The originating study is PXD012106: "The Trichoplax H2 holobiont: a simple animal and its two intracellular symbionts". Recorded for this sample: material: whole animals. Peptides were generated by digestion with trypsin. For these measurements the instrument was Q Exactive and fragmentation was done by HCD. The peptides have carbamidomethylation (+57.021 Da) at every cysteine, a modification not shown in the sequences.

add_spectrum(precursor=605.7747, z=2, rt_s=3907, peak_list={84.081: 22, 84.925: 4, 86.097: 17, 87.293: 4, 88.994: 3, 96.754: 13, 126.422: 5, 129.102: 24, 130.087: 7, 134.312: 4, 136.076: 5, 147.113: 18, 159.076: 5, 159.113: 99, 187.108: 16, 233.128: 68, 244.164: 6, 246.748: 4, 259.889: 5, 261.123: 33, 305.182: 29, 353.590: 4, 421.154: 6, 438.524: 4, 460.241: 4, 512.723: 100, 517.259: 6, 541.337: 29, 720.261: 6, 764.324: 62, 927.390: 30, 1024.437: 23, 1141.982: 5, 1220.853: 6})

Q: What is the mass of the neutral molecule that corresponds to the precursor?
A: 1209.535 Da, i.e. (m/z − 1.00728) × 2.

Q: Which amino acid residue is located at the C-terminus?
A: K (lysine).

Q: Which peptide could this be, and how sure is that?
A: SVPYCSPDGTK - secure, 99%

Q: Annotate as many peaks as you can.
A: y9^2 (512.723); a2 (159.113); internal PY-CO (233.128); y7 (764.324); internal PY (261.123); y8 (927.390); y3 (305.182); y1-H2O (129.102); y9 (1024.437); K-NH3 immonium (84.081); y1 (147.113); b2 (187.108); y1-NH3 (130.087); internal PYCSPD (720.261); y5 (517.259); internal PYC (421.154); Y immonium (136.076); internal GT (159.076)

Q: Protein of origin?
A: FZ domain-containing protein (TRIADDRAFT_58365, B3S1W7, Trichoplax adhaerens), residues 197 to 207.